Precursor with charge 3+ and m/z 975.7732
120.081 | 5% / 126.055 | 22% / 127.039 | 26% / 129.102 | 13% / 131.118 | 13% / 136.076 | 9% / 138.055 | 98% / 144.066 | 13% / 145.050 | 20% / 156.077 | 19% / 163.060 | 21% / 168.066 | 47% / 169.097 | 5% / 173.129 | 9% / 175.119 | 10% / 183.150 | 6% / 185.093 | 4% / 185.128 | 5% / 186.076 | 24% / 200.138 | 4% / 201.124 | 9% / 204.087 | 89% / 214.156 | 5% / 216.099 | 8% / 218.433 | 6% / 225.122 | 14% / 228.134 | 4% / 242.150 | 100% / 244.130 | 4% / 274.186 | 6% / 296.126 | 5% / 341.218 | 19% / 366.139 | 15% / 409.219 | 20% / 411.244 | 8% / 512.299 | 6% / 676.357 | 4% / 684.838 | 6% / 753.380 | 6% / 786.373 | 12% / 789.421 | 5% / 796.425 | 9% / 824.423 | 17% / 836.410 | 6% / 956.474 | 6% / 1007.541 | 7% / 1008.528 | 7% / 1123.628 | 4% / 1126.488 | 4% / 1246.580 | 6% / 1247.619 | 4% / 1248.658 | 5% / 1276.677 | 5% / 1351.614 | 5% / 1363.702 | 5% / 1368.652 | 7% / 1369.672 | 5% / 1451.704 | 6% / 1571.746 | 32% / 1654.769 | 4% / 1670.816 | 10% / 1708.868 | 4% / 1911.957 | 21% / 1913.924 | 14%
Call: IQVPLDNTAN[+1216.4229]MTHVR
Match confidence: 90%
Not ruled out: -
Modified residues: an N-glycan of composition HexNAc2Hex5 on N10
Calculated mass: 2924.2955 Da
Bond coverage: 6 of 14
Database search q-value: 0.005
Measured neutral mass: 2924.298 Da
Order not fixed by the main ion series: I1-Q2, P4-M11
Assignments: 175.119 -> y1 +R, 274.186 -> y2 +V, 411.244 -> y3 +H, 512.299 -> y4 +T, 1368.652 -> y12, 684.838 -> y12(2+), 242.150 -> b2 +IQ, 341.218 -> b3 +V, 225.122 -> b2-17, 214.156 -> a2, 138.055 -> ox HexNAc fragment, 144.066 -> ox HexNAc fragment, 168.066 -> ox HexNAc-2H2O, 186.076 -> ox HexNAc-H2O, 204.087 -> ox HexNAc, 366.139 -> ox HexHexNAc, 956.474 -> Y1(2+), 1708.868 -> Y0, 1911.957 -> Y1, 200.138 -> int(QV-28), 216.099 -> int(NT), 228.134 -> int(QV)

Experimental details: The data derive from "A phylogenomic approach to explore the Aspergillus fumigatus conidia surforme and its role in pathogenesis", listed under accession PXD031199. Experimental condition: material: conidial surface peptides (trypsin shaving); medium: potato dextrose agar. The digest was prepared with trypsin. Note that the instrument was Q Exactive HF.